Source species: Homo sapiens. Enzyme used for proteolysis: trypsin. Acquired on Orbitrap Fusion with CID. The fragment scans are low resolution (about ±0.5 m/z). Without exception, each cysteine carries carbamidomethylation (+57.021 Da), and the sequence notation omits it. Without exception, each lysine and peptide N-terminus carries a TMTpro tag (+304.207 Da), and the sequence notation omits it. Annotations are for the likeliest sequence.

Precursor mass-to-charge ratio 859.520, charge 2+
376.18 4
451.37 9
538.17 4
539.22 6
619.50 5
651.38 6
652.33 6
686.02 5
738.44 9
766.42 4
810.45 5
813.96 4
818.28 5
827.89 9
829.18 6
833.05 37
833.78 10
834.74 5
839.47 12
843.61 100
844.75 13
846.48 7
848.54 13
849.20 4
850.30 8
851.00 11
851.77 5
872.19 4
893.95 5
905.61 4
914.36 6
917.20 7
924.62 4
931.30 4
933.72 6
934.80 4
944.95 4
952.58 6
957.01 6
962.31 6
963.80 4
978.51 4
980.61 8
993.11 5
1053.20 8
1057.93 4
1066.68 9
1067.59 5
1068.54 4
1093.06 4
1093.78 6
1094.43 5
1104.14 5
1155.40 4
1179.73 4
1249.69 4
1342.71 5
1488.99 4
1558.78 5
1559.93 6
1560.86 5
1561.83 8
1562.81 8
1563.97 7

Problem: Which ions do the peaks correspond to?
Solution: 451.37 -> y1 +K, 651.38 -> y3 +SL, 738.44 -> y4 +S, 1066.68 -> y7 +NTI, 1179.73 -> y8 +I, 1342.71 -> y9 +Y, 376.18 -> b1 +A, 539.22 -> b2 +Y, 766.42 -> b4 +IN, 980.61 -> b6 +TI, 1067.59 -> b7 +S, 1249.69 -> b9-H2O, 839.47 -> a5

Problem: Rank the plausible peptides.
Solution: AYINTISSLK
Match confidence: 99%

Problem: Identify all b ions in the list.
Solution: b1, b2, b4, b6 and b7.

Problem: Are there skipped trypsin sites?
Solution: It has none.

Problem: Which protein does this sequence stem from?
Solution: A-kinase anchor protein 9 (AKAP9, Q99996), residues 2986 to 2995.